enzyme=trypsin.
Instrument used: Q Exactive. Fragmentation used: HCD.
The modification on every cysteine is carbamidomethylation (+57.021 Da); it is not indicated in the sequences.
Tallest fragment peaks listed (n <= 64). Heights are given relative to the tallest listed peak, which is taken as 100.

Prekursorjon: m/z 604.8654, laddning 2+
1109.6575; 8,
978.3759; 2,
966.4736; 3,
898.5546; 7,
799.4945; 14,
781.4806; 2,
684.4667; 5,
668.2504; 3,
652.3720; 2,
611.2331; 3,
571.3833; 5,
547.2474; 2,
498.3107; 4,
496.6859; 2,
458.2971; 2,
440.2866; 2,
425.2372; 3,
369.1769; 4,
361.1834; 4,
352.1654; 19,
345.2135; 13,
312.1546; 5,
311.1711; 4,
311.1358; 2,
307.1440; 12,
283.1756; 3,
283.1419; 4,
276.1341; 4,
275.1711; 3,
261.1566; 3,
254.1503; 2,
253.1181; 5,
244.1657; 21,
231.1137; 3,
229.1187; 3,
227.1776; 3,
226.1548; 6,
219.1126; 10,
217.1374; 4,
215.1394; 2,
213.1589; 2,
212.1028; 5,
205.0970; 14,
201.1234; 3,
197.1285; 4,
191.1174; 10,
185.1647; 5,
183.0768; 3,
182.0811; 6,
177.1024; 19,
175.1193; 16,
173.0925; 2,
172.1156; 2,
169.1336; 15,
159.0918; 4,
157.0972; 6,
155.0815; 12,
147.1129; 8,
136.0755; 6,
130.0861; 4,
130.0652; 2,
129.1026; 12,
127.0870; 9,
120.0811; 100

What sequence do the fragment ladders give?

Converting the precursor at m/z 604.8654 (2+) to neutral mass gives 1207.716 Da.

From a start of water plus a proton (19.018), the y ions read from the C-terminal end:
y1 147.1129: +128.0951 = K
y2 244.1657: +97.0528 = P
y3 345.2135: +101.0478 = T
y4 458.2971: +113.0836 = L/I
y5 571.3833: +113.0862 = L/I
y6 684.4667: +113.0834 = L/I
y7 799.4945: +115.0278 = D
y8 898.5546: +99.0601 = V
y? 1109.6575: +211.1029 = a gap that may be N + P (this step gives no order)
From the final y ion to the whole peptide (MH+): 99.07 = V

Starting from a proton (1.007), the b series reads from the N-terminus:
b? 157.0972: +156.0899 = a gap that may be R, or G + V (this step gives no order)
b? 311.1711: +154.0739 = a gap that may be G + P (this step gives no order)

The complement of y 1109.6575 lies 57.02 from b 157.0972: G

These steps get as far as VG[gap 154.0739]VDLLLTPK, leaving the gaps open. L = Leu or Ile.

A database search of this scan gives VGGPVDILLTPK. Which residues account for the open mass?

- GP: calculated 154.074, observed 154.0739
Calculated mass 1207.718 Da; observed 1207.716 Da.

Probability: 0.99
Peak assignments: y2+ at 244.17, y7+ at 799.49, y3+ at 345.21, a2+ at 129.10, y1+ at 147.11, y11+ at 1109.66, y8+ at 898.55, y2-H2O+ at 226.15, b2+ at 157.10, y5+ at 571.38, GGP internal at 212.10, y6+ at 684.47, PVD internal at 312.15, y1-NH3+ at 130.09, y9++ at 498.31, GPVD internal at 369.18, b4+ at 311.17, a4+ at 283.18, PVDI internal at 425.24, y7-H2O+ at 781.48, y4-H2O+ at 440.29, GPV internal at 254.15, y4+ at 458.30